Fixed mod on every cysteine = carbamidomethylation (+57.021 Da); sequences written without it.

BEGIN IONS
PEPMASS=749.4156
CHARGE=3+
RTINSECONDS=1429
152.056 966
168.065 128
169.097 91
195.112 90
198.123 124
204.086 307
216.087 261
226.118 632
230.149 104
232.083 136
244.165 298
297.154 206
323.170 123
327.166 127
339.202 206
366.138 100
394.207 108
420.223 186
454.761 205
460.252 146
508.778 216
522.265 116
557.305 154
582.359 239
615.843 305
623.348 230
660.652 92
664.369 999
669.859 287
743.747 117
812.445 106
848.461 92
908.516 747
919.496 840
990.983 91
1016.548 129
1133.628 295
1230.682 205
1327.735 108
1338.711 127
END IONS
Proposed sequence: KTPAPQPQAPPPQPTQPLQPK
Probability: 90%
PTMs: none | Theoretical neutral mass: 2245.2219 Da | Precursor mass error: +1.4 ppm | Cleavages seen: 9 of 20 | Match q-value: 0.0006 | Order not fixed by the main ion series: K1-T2, P3-Q6, P7-Q8, P12-Q13, P14-Q16, P17-Q19, P20-K21
Peak labels: 664.369 = y12++; 919.496 = b9; 908.516 = y8; 226.118 = int(PQ); 615.843 = y11++; 244.165 = y2; 1133.628 = y10; 669.859 = b13++; 582.359 = y5; 623.348 = b6; 508.778 = b10++; 339.202 = int(QPL); 297.154 = int(APQ); 454.761 = y8++; 1230.682 = y11; 420.223 = int(PPPQ); 557.305 = b11++; 460.252 = b9++; 1016.548 = b10; 1338.711 = b13; 327.166 = int(QPT); 198.123 = int(PQ-CO); 323.170 = int(PQP); 522.265 = int(PQPQA); 394.207 = int(PAPQ); 1327.735 = y12; 812.445 = y15++; 230.149 = b2; 848.461 = b8; 169.097 = int(PA); 195.112 = int(PP)

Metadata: Tissue samples come in paired C and N pieces from nine donors (G2–G10), possibly cancer and adjacent normal tissue. Plasma and RB samples were processed in triplicate with additional pretreatment variants (SMSC, RPR). Enzymatic digestion was performed using trypsin. The peptide ions were fragmented by HCD.